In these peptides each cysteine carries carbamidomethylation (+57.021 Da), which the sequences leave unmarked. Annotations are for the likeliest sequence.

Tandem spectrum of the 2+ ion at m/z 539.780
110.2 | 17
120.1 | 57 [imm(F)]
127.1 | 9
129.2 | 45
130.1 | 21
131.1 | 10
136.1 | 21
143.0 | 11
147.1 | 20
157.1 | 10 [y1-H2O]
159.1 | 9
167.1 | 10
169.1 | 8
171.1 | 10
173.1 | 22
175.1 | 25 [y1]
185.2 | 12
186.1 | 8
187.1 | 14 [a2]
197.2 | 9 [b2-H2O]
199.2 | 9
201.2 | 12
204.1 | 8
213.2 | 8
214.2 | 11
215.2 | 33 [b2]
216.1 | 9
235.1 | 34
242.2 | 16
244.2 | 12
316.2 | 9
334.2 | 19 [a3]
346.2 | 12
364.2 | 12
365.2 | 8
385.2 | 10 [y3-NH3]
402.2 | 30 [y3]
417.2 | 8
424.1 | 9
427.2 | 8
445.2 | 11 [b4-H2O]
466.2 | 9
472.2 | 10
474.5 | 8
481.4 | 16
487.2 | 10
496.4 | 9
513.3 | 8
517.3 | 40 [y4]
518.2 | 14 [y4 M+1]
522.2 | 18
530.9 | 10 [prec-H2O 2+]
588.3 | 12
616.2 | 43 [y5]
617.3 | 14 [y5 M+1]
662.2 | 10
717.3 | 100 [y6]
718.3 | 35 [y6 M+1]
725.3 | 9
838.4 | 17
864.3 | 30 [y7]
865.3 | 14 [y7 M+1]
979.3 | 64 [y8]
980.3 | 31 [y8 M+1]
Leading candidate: VN(deam)FTVDQVR
Match probability: 0.99
PTMs: deamidation on N2
Chemical formula: C47H75N13O16
Matched intensity: 52%
Backbone bonds with an ion: 7 of 8
Neutral mass: 1077.545 Da

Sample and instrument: Sampled organism(s): Plasmodium berghei anka. Formaldehyde-fixed parasites lysed in RIPA, anti-HA magnetic bead immunoprecipitation, on-bead urea reduction/alkylation and trypsin digestion, C18 desalting; nanoLC-ESI-MS/MS DDA on Q Exactive Plus or Orbitrap Fusion Lumos, 90 min C18 gradient. Conditions of this sample: strain: ANKA; extract: anti-HA co-immunoprecipitation. Fragment m/z values are accurate only to about 0.5.